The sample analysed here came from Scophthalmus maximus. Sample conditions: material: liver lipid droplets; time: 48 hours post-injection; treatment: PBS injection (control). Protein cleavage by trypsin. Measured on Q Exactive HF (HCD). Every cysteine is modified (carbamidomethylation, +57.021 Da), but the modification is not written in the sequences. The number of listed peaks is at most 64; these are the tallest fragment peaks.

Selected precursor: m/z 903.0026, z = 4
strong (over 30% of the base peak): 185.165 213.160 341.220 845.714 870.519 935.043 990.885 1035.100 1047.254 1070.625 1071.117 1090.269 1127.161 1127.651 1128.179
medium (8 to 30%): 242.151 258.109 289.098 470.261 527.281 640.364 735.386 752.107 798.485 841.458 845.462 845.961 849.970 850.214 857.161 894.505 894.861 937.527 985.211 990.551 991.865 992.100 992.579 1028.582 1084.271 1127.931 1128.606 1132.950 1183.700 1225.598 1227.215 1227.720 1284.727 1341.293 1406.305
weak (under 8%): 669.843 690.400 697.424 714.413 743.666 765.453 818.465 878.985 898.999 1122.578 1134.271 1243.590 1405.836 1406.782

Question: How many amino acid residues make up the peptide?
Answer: Length: 33 residues.

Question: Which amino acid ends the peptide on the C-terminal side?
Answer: The residue is arginine (R).

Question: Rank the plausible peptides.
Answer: {"VLQEGLCQLDSILASLEPLHRPIEVPGGSVLLR": "99%"}

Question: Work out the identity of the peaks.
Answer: 185.165 [a2], 213.160 [b2], 242.151 [internal LQ], 258.109 [internal QE], 289.098 [internal CQ], 341.220 [b3], 470.261 [b4], 527.281 [b5], 640.364 [b6], 690.400 [y19+++], 765.453 [y14++], 798.485 [y8], 818.465 [y23+++], 849.970 [y31++++], 850.214 [y31++++ 13C], 870.519 [y16++], 894.505 [y25+++], 935.043 [y17++], 990.551 [y27+++], 990.885 [y27+++ 13C], 1035.100 [y19++], 1047.254 [y29+++], 1070.625 [y20++], 1090.269 [y30+++], 1127.161 [y21++], 1132.950 [y31+++], 1183.700 [y22++], 1225.598 [b11-H2O], 1227.215 [y23++], 1227.720 [y23++ 13C], 1243.590 [b11], 1284.727 [y24++], 1341.293 [y25++]